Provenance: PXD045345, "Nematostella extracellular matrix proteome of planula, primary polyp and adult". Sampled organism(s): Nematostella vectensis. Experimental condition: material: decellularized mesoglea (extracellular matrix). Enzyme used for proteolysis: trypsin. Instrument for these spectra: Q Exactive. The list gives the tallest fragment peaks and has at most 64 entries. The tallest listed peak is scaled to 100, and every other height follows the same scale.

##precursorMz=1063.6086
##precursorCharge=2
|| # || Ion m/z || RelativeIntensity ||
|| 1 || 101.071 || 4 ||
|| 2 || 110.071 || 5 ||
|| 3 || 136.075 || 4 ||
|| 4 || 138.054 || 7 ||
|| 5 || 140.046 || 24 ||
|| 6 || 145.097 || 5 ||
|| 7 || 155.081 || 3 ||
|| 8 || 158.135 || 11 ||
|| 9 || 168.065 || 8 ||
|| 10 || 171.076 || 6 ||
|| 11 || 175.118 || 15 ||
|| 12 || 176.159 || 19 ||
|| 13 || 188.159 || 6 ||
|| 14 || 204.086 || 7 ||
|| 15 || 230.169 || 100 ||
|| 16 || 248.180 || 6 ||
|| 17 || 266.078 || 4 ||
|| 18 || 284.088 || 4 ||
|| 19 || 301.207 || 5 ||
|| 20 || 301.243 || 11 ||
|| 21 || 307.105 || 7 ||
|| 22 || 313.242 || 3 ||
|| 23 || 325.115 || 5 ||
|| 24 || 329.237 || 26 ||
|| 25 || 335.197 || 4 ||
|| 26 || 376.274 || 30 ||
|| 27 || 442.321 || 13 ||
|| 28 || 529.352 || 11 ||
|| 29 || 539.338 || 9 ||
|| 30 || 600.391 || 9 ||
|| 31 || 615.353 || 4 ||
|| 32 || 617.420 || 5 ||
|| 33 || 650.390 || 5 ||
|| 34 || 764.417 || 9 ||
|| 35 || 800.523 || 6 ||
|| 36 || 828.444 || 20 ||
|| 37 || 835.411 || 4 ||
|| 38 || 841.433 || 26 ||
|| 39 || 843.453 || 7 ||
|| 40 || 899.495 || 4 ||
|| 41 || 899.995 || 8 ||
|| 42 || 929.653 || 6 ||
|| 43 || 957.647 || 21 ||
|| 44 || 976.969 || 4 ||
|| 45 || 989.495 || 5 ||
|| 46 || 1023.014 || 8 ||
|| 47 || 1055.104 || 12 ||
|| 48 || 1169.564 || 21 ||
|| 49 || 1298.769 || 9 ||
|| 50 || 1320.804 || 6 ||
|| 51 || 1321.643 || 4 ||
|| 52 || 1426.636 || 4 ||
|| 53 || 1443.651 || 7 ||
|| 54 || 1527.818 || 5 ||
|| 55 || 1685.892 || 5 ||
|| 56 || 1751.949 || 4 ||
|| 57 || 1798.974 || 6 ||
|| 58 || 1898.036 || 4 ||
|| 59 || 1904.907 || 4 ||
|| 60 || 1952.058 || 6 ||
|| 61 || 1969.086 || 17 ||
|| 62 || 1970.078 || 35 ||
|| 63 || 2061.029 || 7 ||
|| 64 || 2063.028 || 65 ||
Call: (+229.16)-VLSAK(+229.16)PEDTGMYK(+229.16)
Estimated confidence: almost certain, 99%
Mods: a TMT 6/10/11-plex tag on the N-terminus, a TMT 6/10/11-plex tag on K5 and a TMT 6/10/11-plex tag on K13
Molecular formula: C87[13C]12H163N18[15N]3O27S
Mass error: -1.7 ppm
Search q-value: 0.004
Protein's organism: Nematostella vectensis
Residues whose order the peaks leave open: P6-D8, T9-M11
Assigned peaks: 230.17 (cleaved tag); 376.27 (y1); 329.24 (b1); 957.65 (b5); 1169.56 (y8); 828.44 (y5); 442.32 (b2); 1055.10 (prec-NH3++); 529.35 (b3); 301.24 (a1); 539.34 (y2); 1298.77 (b8); 600.39 (b4); 900.00 (y12++ iso1); 929.65 (a5); 899.50 (y12++); 136.08 (imm Y)